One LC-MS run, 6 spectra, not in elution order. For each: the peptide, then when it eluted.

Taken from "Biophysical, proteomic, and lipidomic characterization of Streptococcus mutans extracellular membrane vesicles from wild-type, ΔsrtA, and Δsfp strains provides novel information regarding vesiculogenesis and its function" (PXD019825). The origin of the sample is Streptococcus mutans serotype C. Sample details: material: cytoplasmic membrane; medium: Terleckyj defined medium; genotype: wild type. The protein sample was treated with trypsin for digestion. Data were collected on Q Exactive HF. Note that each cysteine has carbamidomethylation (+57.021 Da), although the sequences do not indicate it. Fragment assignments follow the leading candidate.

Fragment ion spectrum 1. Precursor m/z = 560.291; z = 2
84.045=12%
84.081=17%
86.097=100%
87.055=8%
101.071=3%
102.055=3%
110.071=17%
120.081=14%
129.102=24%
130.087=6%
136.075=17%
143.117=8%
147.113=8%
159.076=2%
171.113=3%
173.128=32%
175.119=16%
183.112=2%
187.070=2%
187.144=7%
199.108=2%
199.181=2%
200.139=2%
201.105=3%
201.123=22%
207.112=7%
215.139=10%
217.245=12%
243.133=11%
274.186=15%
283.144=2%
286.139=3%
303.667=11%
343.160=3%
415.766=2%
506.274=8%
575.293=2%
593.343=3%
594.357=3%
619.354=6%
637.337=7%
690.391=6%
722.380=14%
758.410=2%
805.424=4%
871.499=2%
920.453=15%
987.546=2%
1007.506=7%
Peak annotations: {"175.119": "y1", "506.274": "y4", "619.354": "y5", "690.391": "y6", "805.424": "y7", "201.123": "b2", "183.112": "b2-H2O", "173.128": "a2", "343.160": "internal-LND", "86.097": "imm L/I", "87.055": "imm N"}
ID: SLNDAISLMR - fairly high
RT: 76.8 min

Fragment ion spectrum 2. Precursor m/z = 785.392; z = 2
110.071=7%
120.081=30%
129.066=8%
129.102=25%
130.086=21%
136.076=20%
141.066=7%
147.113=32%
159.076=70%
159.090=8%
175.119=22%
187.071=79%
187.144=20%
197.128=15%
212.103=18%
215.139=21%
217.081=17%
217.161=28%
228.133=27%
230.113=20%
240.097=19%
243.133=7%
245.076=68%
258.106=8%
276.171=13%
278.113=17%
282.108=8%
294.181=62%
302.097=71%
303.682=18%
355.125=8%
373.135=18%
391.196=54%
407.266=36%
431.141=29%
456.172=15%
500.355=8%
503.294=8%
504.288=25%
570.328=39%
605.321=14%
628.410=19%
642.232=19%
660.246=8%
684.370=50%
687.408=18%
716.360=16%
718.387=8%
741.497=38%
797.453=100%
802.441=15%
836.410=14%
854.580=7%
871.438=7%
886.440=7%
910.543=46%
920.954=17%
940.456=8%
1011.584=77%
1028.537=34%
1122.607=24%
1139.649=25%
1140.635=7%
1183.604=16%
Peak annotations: {"147.113": "y1", "294.181": "y2", "407.266": "y3", "570.328": "y4", "684.370": "y5", "797.453": "y6", "910.543": "y7", "1011.584": "y8", "1139.649": "y9", "187.071": "b2", "302.097": "b3", "431.141": "b4", "660.246": "b6", "129.102": "y1-H2O", "130.086": "y1-NH3", "276.171": "y2-H2O", "642.232": "b6-H2O", "159.076": "a2", "187.144": "internal-TI-CO", "197.128": "internal-TI-H2O", "212.103": "internal-QT-H2O", "215.139": "internal-TI", "217.081": "internal-DE-CO", "228.133": "internal-LN", "230.113": "internal-QT", "240.097": "internal-EQ-H2O", "245.076": "internal-DE", "258.106": "internal-EQ", "278.113": "internal-NY", "355.125": "internal-DEQ-H2O", "373.135": "internal-DEQ", "391.196": "internal-LNY", "120.081": "imm F", "136.076": "imm Y"}
ID: DADEQTILNYLFK - high
RT: 126.0 min

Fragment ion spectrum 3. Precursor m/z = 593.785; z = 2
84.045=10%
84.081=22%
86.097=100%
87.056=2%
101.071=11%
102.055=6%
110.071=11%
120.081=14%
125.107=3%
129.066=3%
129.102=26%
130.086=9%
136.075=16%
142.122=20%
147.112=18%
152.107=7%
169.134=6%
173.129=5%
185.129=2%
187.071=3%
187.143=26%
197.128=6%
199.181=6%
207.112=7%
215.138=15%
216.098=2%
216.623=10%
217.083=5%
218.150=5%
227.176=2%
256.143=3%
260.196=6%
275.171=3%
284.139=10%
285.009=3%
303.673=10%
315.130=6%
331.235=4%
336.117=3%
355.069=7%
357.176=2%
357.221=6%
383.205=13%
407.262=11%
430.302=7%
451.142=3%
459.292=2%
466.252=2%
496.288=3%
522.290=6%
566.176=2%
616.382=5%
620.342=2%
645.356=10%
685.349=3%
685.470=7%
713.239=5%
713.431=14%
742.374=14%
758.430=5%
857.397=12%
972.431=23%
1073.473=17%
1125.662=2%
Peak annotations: {"147.112": "y1", "260.196": "y2", "407.262": "y3", "522.290": "y4", "685.349": "y5", "742.374": "y6", "857.397": "y7", "972.431": "y8", "1073.473": "y9", "215.138": "b2", "129.102": "y1-H2O", "130.086": "y1-NH3", "197.128": "b2-H2O", "187.143": "a2", "217.083": "internal-TD", "336.117": "internal-DGY", "451.142": "internal-DDGY", "84.081": "imm K-NH3", "86.097": "imm L/I", "120.081": "imm F", "136.075": "imm Y"}
ID: LTDDGYDFLK - high
Looks chimeric with: TNKYIDETTPWVLAK (3+, m/z 593.65): b2 216.098, y2 218.150, y3 331.235, y4 430.302, y5 616.382, b5 620.342, y6 713.431
RT: 68.1 min

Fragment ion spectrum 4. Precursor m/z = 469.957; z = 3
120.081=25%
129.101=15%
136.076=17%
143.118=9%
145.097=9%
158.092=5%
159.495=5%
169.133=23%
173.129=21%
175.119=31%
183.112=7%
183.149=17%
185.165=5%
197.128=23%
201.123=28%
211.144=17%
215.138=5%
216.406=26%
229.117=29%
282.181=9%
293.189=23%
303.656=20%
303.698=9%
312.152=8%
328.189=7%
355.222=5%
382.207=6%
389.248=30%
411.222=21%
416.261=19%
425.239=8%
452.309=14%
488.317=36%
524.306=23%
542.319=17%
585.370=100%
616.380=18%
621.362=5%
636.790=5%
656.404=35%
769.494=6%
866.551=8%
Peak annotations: {"175.119": "y1", "389.248": "y3", "488.317": "y4", "585.370": "y5", "293.189": "y5²⁺", "656.404": "y6", "769.494": "y7", "866.551": "y8", "229.117": "b2", "328.189": "b3", "542.319": "b5", "158.092": "y1-NH3", "411.222": "b4-H2O", "524.306": "b5-H2O", "621.362": "b6-H2O", "201.123": "a2", "169.133": "internal-PV-CO", "183.149": "internal-IP-CO", "197.128": "internal-PV", "211.144": "internal-IP", "215.138": "internal-TI", "282.181": "internal-PLA"}
ID: VEVTIPLAPVTLR - high
RT: 91.9 min

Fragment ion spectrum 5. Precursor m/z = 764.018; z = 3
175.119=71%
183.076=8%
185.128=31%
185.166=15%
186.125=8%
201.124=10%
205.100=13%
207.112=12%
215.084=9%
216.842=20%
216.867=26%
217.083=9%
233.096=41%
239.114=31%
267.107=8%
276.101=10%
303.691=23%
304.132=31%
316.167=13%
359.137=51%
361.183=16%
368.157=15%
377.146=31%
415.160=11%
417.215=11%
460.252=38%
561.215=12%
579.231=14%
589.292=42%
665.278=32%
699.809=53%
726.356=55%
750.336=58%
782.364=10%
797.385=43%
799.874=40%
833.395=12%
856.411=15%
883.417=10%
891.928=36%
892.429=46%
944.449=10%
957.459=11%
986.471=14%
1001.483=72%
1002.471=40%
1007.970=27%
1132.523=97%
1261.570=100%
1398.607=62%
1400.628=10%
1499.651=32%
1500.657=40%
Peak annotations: {"175.119": "y1", "361.183": "y3", "460.252": "y4", "589.292": "y5", "726.356": "y6", "797.385": "y7", "944.449": "y8", "1001.483": "y9", "1132.523": "y10", "1261.570": "y11", "1398.607": "y12", "699.809": "y12²⁺", "1499.651": "y13", "750.336": "y13²⁺", "799.874": "y14²⁺", "856.411": "y15²⁺", "891.928": "y16²⁺", "957.459": "y17²⁺", "1007.970": "y18²⁺", "276.101": "b3", "377.146": "b4", "579.231": "b6", "892.429": "b9", "883.417": "y16-NH3²⁺", "359.137": "b4-H2O", "561.215": "b6-H2O", "185.128": "internal-AI", "201.124": "internal-VT", "205.100": "internal-MT-CO", "215.084": "internal-MT-H2O", "233.096": "internal-MT", "239.114": "internal-TH", "267.107": "internal-HE", "304.132": "internal-TMA", "316.167": "internal-MAI", "368.157": "internal-THE", "417.215": "internal-TMAI", "1500.657": "y13+i"}
ID: SGMTMAIVTHEMGFAHEVADR - high
RT: 77.8 min

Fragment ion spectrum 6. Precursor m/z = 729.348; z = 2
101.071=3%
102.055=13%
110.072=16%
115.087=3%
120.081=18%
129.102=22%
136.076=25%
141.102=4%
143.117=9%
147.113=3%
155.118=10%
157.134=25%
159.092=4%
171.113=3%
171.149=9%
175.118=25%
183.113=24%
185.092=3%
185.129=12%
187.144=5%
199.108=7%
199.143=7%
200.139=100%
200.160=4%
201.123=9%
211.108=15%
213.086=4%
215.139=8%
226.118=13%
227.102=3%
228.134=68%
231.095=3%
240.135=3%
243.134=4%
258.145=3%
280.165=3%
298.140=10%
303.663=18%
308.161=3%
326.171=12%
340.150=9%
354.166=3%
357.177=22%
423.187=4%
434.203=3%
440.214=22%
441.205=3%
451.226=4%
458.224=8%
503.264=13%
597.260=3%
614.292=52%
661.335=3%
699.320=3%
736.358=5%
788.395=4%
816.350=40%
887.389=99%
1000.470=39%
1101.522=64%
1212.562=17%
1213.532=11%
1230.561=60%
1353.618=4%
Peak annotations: {"175.118": "y1", "451.226": "y3", "614.292": "y4", "816.350": "y6", "887.389": "y7", "1000.470": "y8", "1101.522": "y9", "1230.561": "y10", "228.134": "b2", "357.177": "b3", "458.224": "b4", "434.203": "y3-NH3", "597.260": "y4-NH3", "1212.562": "y10-H2O", "1213.532": "y10-NH3", "211.108": "b2-NH3", "340.150": "b3-NH3", "440.214": "b4-H2O", "200.139": "a2", "157.134": "internal-IA-CO", "185.129": "internal-IA", "187.144": "internal-TI-CO", "213.086": "internal-ET-H2O", "215.139": "internal-TI", "231.095": "internal-ET", "243.134": "internal-LE", "102.055": "imm E", "120.081": "imm F", "136.076": "imm Y"}
ID: NLETIASDYFER - high
RT: 88.4 min